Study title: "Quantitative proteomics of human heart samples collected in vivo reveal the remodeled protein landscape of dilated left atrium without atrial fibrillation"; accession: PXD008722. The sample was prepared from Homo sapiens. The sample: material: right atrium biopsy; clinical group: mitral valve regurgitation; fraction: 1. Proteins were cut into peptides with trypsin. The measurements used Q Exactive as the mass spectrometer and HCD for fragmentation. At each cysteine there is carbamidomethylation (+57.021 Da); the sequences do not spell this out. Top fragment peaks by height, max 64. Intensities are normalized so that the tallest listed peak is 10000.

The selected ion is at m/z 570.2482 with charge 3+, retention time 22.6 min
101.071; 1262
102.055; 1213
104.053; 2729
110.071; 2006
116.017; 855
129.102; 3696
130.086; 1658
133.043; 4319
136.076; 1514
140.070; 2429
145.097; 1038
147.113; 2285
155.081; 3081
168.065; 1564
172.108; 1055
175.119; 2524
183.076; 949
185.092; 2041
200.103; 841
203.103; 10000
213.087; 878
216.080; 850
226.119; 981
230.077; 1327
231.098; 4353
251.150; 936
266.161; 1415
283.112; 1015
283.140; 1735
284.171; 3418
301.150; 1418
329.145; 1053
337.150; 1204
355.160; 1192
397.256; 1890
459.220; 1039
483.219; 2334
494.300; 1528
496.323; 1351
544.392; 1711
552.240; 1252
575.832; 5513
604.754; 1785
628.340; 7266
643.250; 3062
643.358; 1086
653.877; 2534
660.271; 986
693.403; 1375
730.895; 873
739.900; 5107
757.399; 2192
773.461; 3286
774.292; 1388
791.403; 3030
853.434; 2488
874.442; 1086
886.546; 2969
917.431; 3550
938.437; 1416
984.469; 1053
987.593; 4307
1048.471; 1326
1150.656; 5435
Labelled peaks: 147.113 is y1; 284.171 is y2; 397.256 is y3; 496.323 is y4; 643.358 is y5; 757.399 is y6; 917.431 is y7; 459.220 is y7 2+; 1048.471 is y8; 604.754 is y9 2+; 200.103 is b2; 129.102 is y1-H2O; 130.086 is y1-NH3; 266.161 is y2-H2O; 693.403 is y6-CH4SO; 853.434 is y7-CH4SO; 984.469 is y8-CH4SO; 660.271 is y10-H2O 2+; 183.076 is b2-NH3; 355.160 is b4-NH3; 483.219 is b5-H2O; 643.250 is b6-H2O; 774.292 is b7-H2O; 101.071 is a1; 172.108 is a2; 102.055 is imm E; 104.053 is imm M; 110.071 is imm H; 133.043 is imm C(cam)
Top hit: QAATECMCNM(+15.99)VLHK
Confidence: confident
Modified residues: oxidation on M10
Molecular formula: C67H113N21O23S4
Calculated monoisotopic mass: 1707.7201 Da
Precursor mass error: +1.6 ppm
Bonds covered: 10 of 13
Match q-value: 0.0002
Organism: Homo sapiens
Order taken from the database: Q1-A2, A3-E5